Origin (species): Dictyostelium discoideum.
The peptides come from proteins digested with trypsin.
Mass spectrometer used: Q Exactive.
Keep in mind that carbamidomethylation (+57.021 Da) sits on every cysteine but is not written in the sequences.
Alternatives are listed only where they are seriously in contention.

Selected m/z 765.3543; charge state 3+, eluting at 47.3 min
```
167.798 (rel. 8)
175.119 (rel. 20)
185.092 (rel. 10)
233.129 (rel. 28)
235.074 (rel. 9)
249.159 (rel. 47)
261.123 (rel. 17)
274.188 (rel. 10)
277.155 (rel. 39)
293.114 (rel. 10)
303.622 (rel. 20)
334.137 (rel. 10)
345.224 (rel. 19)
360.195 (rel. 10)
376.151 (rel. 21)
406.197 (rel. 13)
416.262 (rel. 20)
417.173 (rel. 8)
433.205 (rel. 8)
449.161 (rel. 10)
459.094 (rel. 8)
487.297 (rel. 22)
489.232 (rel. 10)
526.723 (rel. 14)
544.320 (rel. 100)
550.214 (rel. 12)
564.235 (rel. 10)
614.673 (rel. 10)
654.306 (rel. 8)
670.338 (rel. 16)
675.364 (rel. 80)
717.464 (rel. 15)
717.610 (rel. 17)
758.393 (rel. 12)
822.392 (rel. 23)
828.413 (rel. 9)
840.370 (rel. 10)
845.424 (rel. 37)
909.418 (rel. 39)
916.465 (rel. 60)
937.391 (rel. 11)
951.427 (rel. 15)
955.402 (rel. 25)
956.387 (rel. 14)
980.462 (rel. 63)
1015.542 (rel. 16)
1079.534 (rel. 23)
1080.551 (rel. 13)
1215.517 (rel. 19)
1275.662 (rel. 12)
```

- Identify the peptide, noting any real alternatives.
  IYETFGEDPYVASM[+15.9949]MGAAAVR
ID confidence: 0.98

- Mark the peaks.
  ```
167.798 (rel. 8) [n/a]
175.119 (rel. 20) [y1]
185.092 (rel. 10) [n/a]
233.129 (rel. 28) [int. PY-CO]
235.074 (rel. 9) [int. SM[+15.9949]]
249.159 (rel. 47) [a2]
261.123 (rel. 17) [int. PY]
274.188 (rel. 10) [y2]
277.155 (rel. 39) [b2]
293.114 (rel. 10) [int. YE]
303.622 (rel. 20) [n/a]
334.137 (rel. 10) [int. FGE]
345.224 (rel. 19) [y3]
360.195 (rel. 10) [n/a]
376.151 (rel. 21) [int. DPY]
406.197 (rel. 13) [b3]
416.262 (rel. 20) [y4]
417.173 (rel. 8) [n/a]
433.205 (rel. 8) [n/a]
449.161 (rel. 10) [n/a]
459.094 (rel. 8) [n/a]
487.297 (rel. 22) [y5]
489.232 (rel. 10) [b4-H2O]
526.723 (rel. 14) [n/a]
544.320 (rel. 100) [y6]
550.214 (rel. 12) [n/a]
564.235 (rel. 10) [n/a]
614.673 (rel. 10) [n/a]
654.306 (rel. 8) [b5]
670.338 (rel. 16) [y13++]
675.364 (rel. 80) [y7]
717.464 (rel. 15) [n/a]
717.610 (rel. 17) [n/a]
758.393 (rel. 12) [y8-CH4SO]
822.392 (rel. 23) [y8]
828.413 (rel. 9) [n/a]
840.370 (rel. 10) [b7]
845.424 (rel. 37) [y9-CH4SO]
909.418 (rel. 39) [y9]
916.465 (rel. 60) [y10-CH4SO]
937.391 (rel. 11) [b8-H2O]
951.427 (rel. 15) [n/a]
955.402 (rel. 25) [b8]
956.387 (rel. 14) [n/a]
980.462 (rel. 63) [y10]
1015.542 (rel. 16) [n/a]
1079.534 (rel. 23) [y11]
1080.551 (rel. 13) [n/a]
1215.517 (rel. 19) [b10]
1275.662 (rel. 12) [n/a]
```

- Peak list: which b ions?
  b2, b3, b5, b7, b8 and b10.

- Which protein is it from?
  Lysosomal beta glucosidase (gluA, Q23892), residues 240 to 260.